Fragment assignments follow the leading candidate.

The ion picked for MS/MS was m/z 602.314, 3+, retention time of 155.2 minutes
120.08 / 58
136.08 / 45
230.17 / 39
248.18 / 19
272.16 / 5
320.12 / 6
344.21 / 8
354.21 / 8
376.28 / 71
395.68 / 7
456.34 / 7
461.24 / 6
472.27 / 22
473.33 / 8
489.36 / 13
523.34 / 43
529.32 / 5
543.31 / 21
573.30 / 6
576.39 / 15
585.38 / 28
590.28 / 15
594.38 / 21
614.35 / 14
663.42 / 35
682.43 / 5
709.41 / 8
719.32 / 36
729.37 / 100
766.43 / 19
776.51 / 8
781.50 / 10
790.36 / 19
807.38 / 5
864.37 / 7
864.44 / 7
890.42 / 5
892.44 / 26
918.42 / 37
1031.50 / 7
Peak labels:
y1+ +K(tmt)	376.28
y2+ +F	523.34
y3+ +A	594.38
y4+ +D	709.41
y5+ +G	766.43
b1+ +(tmt)-N	344.21
b2+ +Q	472.27
b3+ +A	543.31
b4+ +A	614.35
b5+ +D	729.37
b6+ +Y	892.44
a6+	864.44
internal-FGD	320.12
immonium F	120.08
immonium Y	136.08
intact tag	230.17
Candidates: {"(tmt)-NQAADYFGDAFK(tmt)": "high"}
Formula: C77[13C]8H123N17[15N]2O24 | Calculated monoisotopic mass: 1803.9197 Da | Cleavages seen: 11 of 11 | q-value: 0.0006 | Protein: Programmed cell death 6-interacting protein (PDCD6IP, Q8WUM4) | Position in protein: 218-229 | Neutral mass: 1803.920 Da | Cleavage: one end was not made by the enzyme

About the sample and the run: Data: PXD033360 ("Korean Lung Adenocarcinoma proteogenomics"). This one is from Homo sapiens. Conditions of this sample: material: lung tissue; clinical group: never-smoker lung adenocarcinoma without EGFR or ALK alteration; extract: tryptic peptides, high-pH reversed-phase fraction, global proteome; fraction: 15. Proteolytic enzyme: trypsin. Spectra from Q Exactive, fragmentation method HCD.